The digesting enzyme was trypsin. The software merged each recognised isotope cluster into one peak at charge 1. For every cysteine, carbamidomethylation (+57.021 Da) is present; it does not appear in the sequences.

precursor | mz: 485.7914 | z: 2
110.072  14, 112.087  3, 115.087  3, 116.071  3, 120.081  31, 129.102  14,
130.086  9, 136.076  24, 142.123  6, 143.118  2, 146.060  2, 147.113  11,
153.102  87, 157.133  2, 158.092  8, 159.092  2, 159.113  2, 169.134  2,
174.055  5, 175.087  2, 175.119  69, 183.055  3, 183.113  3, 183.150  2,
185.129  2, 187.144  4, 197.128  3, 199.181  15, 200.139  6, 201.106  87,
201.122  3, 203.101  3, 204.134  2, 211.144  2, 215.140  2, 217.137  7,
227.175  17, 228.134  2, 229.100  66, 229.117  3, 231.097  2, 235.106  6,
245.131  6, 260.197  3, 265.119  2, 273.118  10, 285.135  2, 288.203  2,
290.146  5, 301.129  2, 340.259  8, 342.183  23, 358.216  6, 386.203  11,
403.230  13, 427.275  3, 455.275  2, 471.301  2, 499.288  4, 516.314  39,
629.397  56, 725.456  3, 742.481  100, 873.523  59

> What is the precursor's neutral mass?
Evaluating 2 × (m/z − 1.00728) gives 969.568 Da.

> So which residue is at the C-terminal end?
Arginine, written R.

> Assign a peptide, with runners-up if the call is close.
PMLILLDR
ID confidence: very high

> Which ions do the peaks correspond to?
R-NH3 immonium	112.087
y1-NH3+	158.092
y1+	175.119
internal-LI-CO	199.181
a2+	201.106
internal-LD-CO	201.122
internal-ML-CO	217.137
internal-LI	227.175
b2+	229.100
internal-LD	229.117
internal-ML	245.131
y2-NH3+	273.118
y2+	290.146
internal-LIL	340.259
b3+	342.183
internal-MLI	358.216
y3-NH3+	386.203
y3+	403.230
internal-MLIL	471.301
y4-NH3+	499.288
y4+	516.314
y5+	629.397
y6-NH3+	725.456
y6+	742.481
y7+	873.523

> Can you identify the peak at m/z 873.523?
The signal at m/z 873.523 corresponds to y7+, namely the last 7 residues (MLILLDR), charge 1+.

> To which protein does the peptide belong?
Protein sly1 homolog (LOC118282112, A0A2H1W8W1, Spodoptera frugiperda), residues 245 to 252; it is shared, with other genes numbering 1.

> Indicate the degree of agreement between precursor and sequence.
m/z (calc) = 485.7913; error = +0.1 ppm.